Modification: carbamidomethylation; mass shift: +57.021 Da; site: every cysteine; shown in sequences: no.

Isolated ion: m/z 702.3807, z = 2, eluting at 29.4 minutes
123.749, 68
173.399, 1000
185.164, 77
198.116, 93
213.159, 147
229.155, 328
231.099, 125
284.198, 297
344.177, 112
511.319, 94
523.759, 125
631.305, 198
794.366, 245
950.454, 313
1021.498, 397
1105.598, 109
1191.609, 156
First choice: VLAVAGVYGPN(deam)ASGK, probability 90%
PTMs: deamidation on N11 | Monoisotopic mass: 1402.7456 Da | Error: +0.9 ppm | Explained intensity: 50% | Bond coverage: 7 of 14 | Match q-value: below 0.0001 | Protein match: Chromosome partition protein Smc (smc4, A0A0D8FQF5) | Position in protein: 21-35 | Precursor neutral mass: 1402.747 Da | Order not fixed by the main ion series: V1-L2, G9-K15
Matched peaks: a2 = 185.164, b2 = 213.159, b3 = 284.198, b6 = 511.319, y7 = 631.305, y8 = 794.366, y10 = 950.454, y11 = 1021.498, y13 = 1191.609

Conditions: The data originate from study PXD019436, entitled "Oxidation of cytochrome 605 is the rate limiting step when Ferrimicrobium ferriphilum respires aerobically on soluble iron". The sample was prepared from Ferrimicrobium acidiphilum DSM 19497. Recorded for this sample: run type: fraction series; strain: DSM 19497; material: cells; fraction: basic reverse phase fraction 11. The sample was digested using trypsin. Spectra from Orbitrap Fusion, fragmentation method HCD.